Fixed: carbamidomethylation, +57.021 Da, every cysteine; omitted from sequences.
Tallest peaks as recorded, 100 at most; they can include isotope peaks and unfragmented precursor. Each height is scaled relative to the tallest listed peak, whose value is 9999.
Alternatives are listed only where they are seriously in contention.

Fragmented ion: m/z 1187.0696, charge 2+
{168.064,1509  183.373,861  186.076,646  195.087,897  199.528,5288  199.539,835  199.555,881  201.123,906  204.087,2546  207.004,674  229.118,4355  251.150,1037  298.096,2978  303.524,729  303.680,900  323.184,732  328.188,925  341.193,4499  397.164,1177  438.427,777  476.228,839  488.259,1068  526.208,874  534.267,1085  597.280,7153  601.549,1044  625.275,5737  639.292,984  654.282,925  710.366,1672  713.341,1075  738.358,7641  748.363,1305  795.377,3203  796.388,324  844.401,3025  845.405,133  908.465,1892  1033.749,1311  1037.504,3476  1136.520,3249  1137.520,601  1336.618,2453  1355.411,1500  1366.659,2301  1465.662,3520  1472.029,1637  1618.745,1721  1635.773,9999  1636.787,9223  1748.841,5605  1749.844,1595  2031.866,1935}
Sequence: VEVCHLGLESLEYNQNFHGK, almost certain
PTMs: only the fixed ones; Mass error: +1.1 ppm; Explained intensity: 77%; Bonds covered: 12 of 19; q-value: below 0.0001; Precursor neutral mass: 2372.125 Da; Residues the ladder does not order: V1-E2, C4-H5, S10-L11, N14-N16, H18-K20
Annotated peaks: y3 341.19, y4 488.26, y7 844.40, y9 1136.52, y11 1336.62, y12 1465.66, y14 1635.77, y15 1748.84, b2 229.12, b3 328.19, b5 625.28, b6 738.36, b7 795.38, b8 908.47, b9 1037.50, b12 1366.66, y3-H2O 323.18, y6-NH3 713.34, y14-NH3 1618.75, a2 201.12, a5 597.28, a6 710.37, internal HG 195.09, internal HL 251.15, internal CH 298.10, internal VCH 397.16, internal EVCH 526.21, y7 isotope 845.41, y9 isotope 1137.52, y14 isotope 1636.79, y15 isotope 1749.84

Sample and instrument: Taxonomy: Schistosoma mansoni. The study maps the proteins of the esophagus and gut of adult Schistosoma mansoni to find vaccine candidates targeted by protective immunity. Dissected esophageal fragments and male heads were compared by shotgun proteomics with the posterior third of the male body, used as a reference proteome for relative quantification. The sample: material: esophageal fragment; time: adult, 45 days after mouse infection. Protein digestion was performed with trypsin.